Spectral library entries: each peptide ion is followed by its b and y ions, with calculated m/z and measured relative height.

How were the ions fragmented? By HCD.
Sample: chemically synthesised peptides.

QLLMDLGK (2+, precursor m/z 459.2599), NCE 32
147.11  24 "y1"; 204.13  72 "y2"; 242.15  9 "b2"; 282.15  1 "y5(2+)"; 317.22  84 "y3"; 338.69  7 "y6(2+)";
355.23  5 "b3"; 432.25  71 "y4"; 563.29  100 "y5"; 676.37  85 "y6"; 771.41  5 "b7"; 789.45  9 "y7"

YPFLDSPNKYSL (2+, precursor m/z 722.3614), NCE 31
132.10  28 "y1"; 219.13  63 "y2"; 261.12  100 "b2"; 382.20  14 "y3"; 408.19  65 "b3"; 510.29  23 "y4";
521.28  36 "b4"; 531.77  25 "b9(2+)"; 613.30  20 "b10(2+)"; 636.30  42 "b5"; 640.83  45 "y11(2+)"; 656.81  20 "b11(2+)";
721.39  76 "y6"; 723.33  49 "b6"; 808.42  64 "y7"; 923.45  54 "y8"; 934.43  34 "b8"; 1036.53  51 "y9";
1062.53  40 "b9"; 1183.60  73 "y10"; 1225.59  13 "b10"; 1280.65  17 "y11"

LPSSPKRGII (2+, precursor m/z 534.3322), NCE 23
132.10  1 "y1"; 211.14  7 "b2"; 298.18  3 "b3"; 385.21  5 "b4"; 385.75  2 "y7(2+)"; 429.26  10 "y8(2+)";
468.78  20 "b9(2+)"; 477.79  100 "y9(2+)"; 683.46  10 "y6"; 770.49  6 "y7"; 857.52  21 "y8"; 954.57  5 "y9"

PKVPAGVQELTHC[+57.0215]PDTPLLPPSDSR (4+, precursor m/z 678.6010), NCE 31
175.12  2 "y1"; 226.15  11 "b2"; 262.15  19 "y2"; 281.14  7 "y5(2+)"; 325.22  17 "b3"; 329.66  88 "y6(2+)";
386.20  3 "y7(2+)"; 389.23  2 "b8(2+)"; 453.76  3 "b9(2+)"; 464.21  3 "y4"; 491.27  2 "y9(2+)"; 543.94  2 "b15(3+)";
561.26  30 "y5"; 577.62  7 "b16(3+)"; 609.97  3 "b17(3+)"; 649.40  2 "b7"; 658.32  100 "y6"; 709.37  3 "b13(2+)";
771.40  8 "y7"; 796.39  2 "y22(3+)"; 815.41  6 "b15(2+)"; 817.42  1 "b23(3+)"; 865.93  23 "b16(2+)"; 884.48  2 "y8";
914.46  3 "b17(2+)"; 971.00  30 "b18(2+)"; 981.54  2 "y9"; 1027.54  11 "b19(2+)"; 1730.85  1 "b16"

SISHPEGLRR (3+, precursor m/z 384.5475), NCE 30
175.12  18 "y1"; 201.12  14 "b2"; 251.17  8 "y4(2+)"; 315.69  2 "y5(2+)"; 364.21  87 "y6(2+)"; 432.74  20 "y7(2+)";
476.26  100 "y8(2+)"; 501.33  2 "y4"; 532.80  6 "y9(2+)"; 630.37  2 "y5"; 727.42  34 "y6"

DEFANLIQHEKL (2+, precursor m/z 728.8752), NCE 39
132.10  2 "y1"; 245.08  100 "b2"; 260.20  15 "y2"; 389.24  6 "y3"; 392.15  21 "b3"; 440.77  1 "y7(2+)";
463.18  6 "b4"; 526.30  23 "y4"; 577.23  2 "b5"; 654.36  6 "y5"; 690.31  3 "b6"; 767.44  7 "y6";
880.53  3 "y7"; 994.57  3 "y8"; 1065.61  3 "y9"; 1212.67  1 "y10"

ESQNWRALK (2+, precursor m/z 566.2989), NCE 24
147.11  73 "y1"; 217.08  8 "b2"; 260.20  16 "y2"; 331.23  13 "y3"; 345.14  5 "b3"; 394.23  2 "y6(2+)";
401.19  1 "b6(2+)"; 436.70  10 "b7(2+)"; 458.26  47 "y7(2+)"; 459.18  7 "b4"; 487.34  21 "y4"; 493.25  12 "b8(2+)";
501.78  100 "y8(2+)"; 645.26  5 "b5"; 673.41  29 "y5"; 787.46  47 "y6"; 801.36  11 "b6"; 872.40  22 "b7";
915.52  16 "y7"; 985.48  75 "b8"; 1002.55  3 "y8"

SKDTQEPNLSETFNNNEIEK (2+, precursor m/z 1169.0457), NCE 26
147.11  3 "y1"; 276.16  12 "y2"; 331.16  6 "b3"; 389.24  13 "y3"; 432.21  3 "b4"; 518.28  4 "y4";
560.27  21 "b5"; 632.33  10 "y5"; 689.31  100 "b6"; 746.37  6 "y6"; 860.41  12 "y7"; 900.41  6 "b8";
974.93  4 "b17(2+)"; 1003.97  6 "y17(2+)"; 1007.48  11 "y8"; 1013.49  27 "b9"; 1031.47  6 "b18(2+)"; 1061.48  5 "y18(2+)";
1095.99  12 "b19(2+)"; 1100.52  6 "b10"; 1108.53  18 "y9"; 1229.56  15 "b11"; 1237.57  10 "y10"; 1324.60  23 "y11";
1330.61  3 "b12"; 1437.69  4 "y12"; 1648.78  25 "y14"

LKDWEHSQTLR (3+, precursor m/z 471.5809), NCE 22
175.12  1 "y1"; 242.19  9 "b2"; 288.20  1 "y2"; 302.67  1 "y5(2+)"; 357.21  2 "b3"; 371.20  4 "y6(2+)";
389.25  2 "y3"; 405.20  5 "b6(2+)"; 435.73  3 "y7(2+)"; 448.72  3 "b7(2+)"; 512.75  1 "b8(2+)"; 517.31  3 "y4";
528.76  9 "y8(2+)"; 563.27  1 "b9(2+)"; 586.28  100 "y9(2+)"; 604.34  8 "y5"; 619.81  1 "b10(2+)"; 650.33  24 "y10(2+)";
672.34  2 "b5"; 741.40  2 "y6"; 809.39  1 "b6"; 870.44  1 "y7"